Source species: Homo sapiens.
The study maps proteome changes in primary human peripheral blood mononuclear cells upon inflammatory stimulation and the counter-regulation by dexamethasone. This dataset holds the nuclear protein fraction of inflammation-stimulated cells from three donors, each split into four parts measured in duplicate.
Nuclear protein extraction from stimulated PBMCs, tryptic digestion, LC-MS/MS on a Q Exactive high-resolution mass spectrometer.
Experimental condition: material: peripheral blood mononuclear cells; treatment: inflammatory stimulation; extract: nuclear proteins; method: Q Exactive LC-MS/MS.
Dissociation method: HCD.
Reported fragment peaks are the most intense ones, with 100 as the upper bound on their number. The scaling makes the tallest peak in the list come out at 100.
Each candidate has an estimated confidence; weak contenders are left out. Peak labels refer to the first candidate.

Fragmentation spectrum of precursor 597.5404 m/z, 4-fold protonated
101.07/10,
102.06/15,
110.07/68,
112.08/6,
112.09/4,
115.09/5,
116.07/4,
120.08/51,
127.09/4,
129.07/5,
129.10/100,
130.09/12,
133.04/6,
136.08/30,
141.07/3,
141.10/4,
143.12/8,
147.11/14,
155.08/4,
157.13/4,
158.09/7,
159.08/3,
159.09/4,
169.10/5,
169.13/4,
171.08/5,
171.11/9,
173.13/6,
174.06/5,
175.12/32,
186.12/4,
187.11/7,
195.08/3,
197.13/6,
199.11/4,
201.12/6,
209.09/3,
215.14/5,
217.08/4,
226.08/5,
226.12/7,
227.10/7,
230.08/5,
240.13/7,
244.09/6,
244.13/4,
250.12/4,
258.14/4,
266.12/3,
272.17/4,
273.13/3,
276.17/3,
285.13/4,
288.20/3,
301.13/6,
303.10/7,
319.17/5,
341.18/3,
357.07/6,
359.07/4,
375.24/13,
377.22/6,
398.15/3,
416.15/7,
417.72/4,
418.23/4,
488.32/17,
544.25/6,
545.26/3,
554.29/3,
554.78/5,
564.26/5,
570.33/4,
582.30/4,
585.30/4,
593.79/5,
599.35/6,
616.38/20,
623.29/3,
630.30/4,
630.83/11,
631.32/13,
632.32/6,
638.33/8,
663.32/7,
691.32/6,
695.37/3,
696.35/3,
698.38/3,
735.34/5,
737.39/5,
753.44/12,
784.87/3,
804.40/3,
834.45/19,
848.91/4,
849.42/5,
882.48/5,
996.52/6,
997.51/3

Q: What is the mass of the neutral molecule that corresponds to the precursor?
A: By the relation M = (m/z − 1.00728) × 4, M is 2386.132 Da.

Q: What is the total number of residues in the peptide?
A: It has 19 residues.

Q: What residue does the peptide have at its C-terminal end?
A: R, arginine.

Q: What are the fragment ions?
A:
H immonium	110.07
F immonium	120.08
y1+	175.12
Y immonium	136.08
y5+	616.38
y4+	488.32
E immonium	102.06
y3+	375.24
y6+	753.44
Q immonium	101.07
DYH internal	416.15
a5+	663.32
y1-NH3+	158.09
b2-H2O+	226.12
b2-NH3+	227.10
b4+	544.25
y5-NH3+	599.35
y6++	377.22
y8+	996.52
b5+	691.32
y7+	882.48
y12++	735.34
y9-NH3++	554.78
y14++ isotope	849.42
R-NH3 immonium	112.09
y14++	848.91
b2+	244.13
y2+	288.20
y13++	784.87
y9-H2O++	554.29

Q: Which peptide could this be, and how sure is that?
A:
#1 KDYHFKVDNDENEHQLSLR (very high, 99%)

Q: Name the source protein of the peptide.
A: Nucleophosmin (NPM1, P06748), residues 27 to 45.

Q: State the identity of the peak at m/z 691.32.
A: The peak at m/z 691.32 is b5+: the first 5 residues (KDYHF), charge 1+.

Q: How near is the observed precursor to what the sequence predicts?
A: m/z (calc) = 597.5398; error = +1.0 ppm.